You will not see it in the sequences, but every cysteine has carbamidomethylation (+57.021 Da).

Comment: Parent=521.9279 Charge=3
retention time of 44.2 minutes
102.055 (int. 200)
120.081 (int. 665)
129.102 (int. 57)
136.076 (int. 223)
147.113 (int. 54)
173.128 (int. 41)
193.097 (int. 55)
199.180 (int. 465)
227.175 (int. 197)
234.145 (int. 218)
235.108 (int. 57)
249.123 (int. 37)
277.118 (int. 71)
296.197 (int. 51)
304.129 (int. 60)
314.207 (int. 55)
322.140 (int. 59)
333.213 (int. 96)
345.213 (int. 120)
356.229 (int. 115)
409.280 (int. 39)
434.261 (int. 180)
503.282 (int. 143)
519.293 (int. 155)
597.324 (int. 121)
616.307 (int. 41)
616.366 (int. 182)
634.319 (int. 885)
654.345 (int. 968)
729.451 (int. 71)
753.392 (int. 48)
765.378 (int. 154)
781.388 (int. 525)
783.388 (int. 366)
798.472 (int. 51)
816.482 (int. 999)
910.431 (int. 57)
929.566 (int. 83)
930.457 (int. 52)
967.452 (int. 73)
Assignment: KGGLYDFEGYTVSK - secure
Mods: none
Formula: C72H106N16O23
Theoretical neutral mass: 1562.7617 Da
Matched intensity: 68%
Bond coverage: 10 of 13
Protein: Mitotic chromosome and X-chromosome-associated protein mix-1 (mix-1, Q09591)
Position in protein: 966-979
Species: Caenorhabditis elegans
Measured neutral mass: 1562.762 Da
Peak annotations: 102.06: Imm-E, 120.08: Imm-F, 129.10: y1-H2O, 136.08: Imm-Y, 147.11: y1, 234.15: y2, 249.12: internal FE-CO, 277.12: internal FE, 304.13: internal GYT-H2O, 322.14: internal GYT, 333.21: y3, 356.23: b4, 434.26: y4, 519.29: b5, 597.32: y5, 616.31: b6-H2O, 634.32: b6, 654.35: y6, 753.39: a7, 765.38: y7-H2O, 781.39: b7, 783.39: y7, 910.43: b8, 930.46: y8, 967.45: b9

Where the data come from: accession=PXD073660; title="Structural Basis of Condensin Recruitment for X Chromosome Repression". organism=Caenorhabditis elegans. Proteins were proteolysed with trypsin. The instrument in this experiment was Orbitrap Ascend.